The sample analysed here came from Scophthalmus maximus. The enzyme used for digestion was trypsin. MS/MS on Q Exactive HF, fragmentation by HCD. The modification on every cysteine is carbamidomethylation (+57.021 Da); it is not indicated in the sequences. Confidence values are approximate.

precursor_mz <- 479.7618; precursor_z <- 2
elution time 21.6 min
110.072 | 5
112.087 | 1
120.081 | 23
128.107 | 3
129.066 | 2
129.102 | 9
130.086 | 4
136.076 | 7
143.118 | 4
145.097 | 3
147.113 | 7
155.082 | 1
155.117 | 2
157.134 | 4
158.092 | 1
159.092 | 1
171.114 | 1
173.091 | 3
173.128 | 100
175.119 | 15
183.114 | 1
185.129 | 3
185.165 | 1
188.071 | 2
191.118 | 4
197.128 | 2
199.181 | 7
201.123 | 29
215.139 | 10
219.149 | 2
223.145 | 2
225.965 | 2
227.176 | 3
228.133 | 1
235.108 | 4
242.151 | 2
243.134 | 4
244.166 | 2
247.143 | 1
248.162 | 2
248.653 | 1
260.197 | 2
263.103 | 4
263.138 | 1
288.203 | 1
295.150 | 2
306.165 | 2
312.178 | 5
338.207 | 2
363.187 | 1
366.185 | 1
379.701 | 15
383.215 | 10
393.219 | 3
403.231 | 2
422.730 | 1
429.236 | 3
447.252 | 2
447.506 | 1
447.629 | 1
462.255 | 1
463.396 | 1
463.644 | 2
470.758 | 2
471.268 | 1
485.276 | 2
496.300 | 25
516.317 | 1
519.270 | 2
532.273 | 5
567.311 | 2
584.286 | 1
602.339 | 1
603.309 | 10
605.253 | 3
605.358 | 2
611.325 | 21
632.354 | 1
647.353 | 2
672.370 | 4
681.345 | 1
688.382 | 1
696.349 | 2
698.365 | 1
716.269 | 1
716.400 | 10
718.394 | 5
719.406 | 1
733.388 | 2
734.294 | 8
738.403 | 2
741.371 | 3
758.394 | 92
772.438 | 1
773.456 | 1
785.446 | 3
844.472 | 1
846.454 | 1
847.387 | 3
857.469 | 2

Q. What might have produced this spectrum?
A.
1. TVFDLAHR (confidence 0.90)

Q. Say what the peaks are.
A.
  173.128 a2+
  758.394 y6+
  201.123 b2+
  496.300 y4+
  120.081 immonium F
  611.325 y5+
  175.119 y1+
  379.701 y6++
  383.215 y3+
  312.178 y2+
  110.072 immonium H
  157.134 LA-CO internal
  235.108 FD-CO internal
  263.103 FD internal
  741.371 y6-NH3+
  185.129 LA internal
  429.236 y7++
  470.758 parent-H2O++
  219.149 VF-CO internal
  857.469 y7+
  306.165 y5++
  295.150 y2-NH3+
  248.653 y4++
  366.185 y3-NH3+
  158.092 y1-NH3+
  112.087 immonium R-NH3
  183.114 b2-H2O+
  247.143 VF internal

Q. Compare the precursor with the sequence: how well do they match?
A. The calculated m/z is 479.7589, so the error is +6.1 ppm.